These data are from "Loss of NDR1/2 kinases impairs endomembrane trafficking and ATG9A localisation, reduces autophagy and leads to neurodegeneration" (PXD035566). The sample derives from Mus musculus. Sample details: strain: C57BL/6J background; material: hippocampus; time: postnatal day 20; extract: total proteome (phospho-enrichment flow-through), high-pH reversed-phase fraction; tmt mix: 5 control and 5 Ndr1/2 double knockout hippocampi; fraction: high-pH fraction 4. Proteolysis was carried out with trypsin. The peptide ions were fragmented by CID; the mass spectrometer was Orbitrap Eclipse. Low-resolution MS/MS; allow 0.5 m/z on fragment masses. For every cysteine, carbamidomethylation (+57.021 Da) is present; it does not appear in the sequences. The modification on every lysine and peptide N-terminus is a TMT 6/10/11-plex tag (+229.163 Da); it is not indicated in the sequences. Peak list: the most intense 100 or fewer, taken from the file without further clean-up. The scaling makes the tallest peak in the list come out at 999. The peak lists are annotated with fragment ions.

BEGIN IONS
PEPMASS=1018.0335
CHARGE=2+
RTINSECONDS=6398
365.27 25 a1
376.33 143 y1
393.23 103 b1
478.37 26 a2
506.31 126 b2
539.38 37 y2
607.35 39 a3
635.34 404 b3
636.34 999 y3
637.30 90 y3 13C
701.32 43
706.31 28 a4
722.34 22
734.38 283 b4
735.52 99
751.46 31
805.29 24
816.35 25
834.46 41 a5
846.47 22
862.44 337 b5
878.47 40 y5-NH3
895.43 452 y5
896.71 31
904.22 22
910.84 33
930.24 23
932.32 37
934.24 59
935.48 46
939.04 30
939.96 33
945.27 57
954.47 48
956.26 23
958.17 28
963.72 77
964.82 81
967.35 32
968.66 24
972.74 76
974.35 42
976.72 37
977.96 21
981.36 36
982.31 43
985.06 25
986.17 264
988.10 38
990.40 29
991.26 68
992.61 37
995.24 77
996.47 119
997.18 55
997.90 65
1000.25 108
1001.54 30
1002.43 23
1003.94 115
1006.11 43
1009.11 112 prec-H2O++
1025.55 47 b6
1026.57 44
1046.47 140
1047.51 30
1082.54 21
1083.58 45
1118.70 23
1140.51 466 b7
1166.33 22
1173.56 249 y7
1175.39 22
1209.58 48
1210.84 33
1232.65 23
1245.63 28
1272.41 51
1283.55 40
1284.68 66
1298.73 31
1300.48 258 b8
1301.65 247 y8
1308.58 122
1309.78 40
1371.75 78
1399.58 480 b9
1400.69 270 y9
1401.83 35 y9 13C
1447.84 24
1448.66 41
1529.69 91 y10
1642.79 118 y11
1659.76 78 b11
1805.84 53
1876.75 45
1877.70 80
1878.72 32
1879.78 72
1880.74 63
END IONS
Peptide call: YLEVQYDCVPYK, 99%
Mods: only the fixed ones
Molecular formula: C89[13C]8H145N17[15N]2O26S
Calculated monoisotopic mass: 2034.0538 Da
Precursor error: -0.7 ppm
Bond coverage: 11 of 11
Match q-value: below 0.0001
Source protein: Adhesion G protein-coupled receptor L1 (Adgrl1, E9Q3V9)
Location: 121-132
Precursor neutral mass: 2034.052 Da